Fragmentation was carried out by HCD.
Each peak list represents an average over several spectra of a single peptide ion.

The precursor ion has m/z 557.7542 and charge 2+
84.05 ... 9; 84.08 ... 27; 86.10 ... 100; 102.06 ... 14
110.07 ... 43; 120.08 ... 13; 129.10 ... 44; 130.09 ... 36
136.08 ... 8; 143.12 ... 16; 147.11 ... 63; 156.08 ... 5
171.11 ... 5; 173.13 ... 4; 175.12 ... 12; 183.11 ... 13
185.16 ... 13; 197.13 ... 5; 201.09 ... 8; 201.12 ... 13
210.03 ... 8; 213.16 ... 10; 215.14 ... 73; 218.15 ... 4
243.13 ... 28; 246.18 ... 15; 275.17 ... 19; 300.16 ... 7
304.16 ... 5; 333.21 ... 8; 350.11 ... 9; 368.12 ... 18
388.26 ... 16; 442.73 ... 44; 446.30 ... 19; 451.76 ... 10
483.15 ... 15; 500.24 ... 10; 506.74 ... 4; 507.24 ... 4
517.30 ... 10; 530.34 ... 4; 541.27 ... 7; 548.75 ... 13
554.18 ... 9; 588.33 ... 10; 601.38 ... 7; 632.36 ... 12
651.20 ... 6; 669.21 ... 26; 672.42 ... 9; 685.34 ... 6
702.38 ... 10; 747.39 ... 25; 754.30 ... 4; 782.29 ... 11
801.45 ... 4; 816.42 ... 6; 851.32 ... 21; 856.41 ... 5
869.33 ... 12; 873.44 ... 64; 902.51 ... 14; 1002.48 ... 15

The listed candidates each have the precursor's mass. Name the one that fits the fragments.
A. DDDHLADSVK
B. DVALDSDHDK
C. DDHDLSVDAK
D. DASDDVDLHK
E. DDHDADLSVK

Result: E, DDHDADLSVK. b and y ion matches: 9 for A, 2 for B, 8 for C, 2 for D and 14 for E.

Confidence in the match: 99%
Explained peaks:
y_1	147.11
y_2	246.18
y_3	333.21
y_4	446.30
y_6	632.36
y_7	747.39
y_8^2	442.73
y_9^2	500.24
b_3	368.12
b_4	483.15
b_5	554.18
b_6	669.21
b_7	782.29
b_8	869.33
y_1-18	129.10
y_1-17	130.09
b_3-18	350.11
b_6-18	651.20
b_8-18	851.32
a_7	754.30
parent-18^2	548.75
int LS-28	173.13
int LS-18	183.11
int LS	201.12
int ADL	300.16
imm K-17	84.08
imm L/I	86.10
imm H	110.07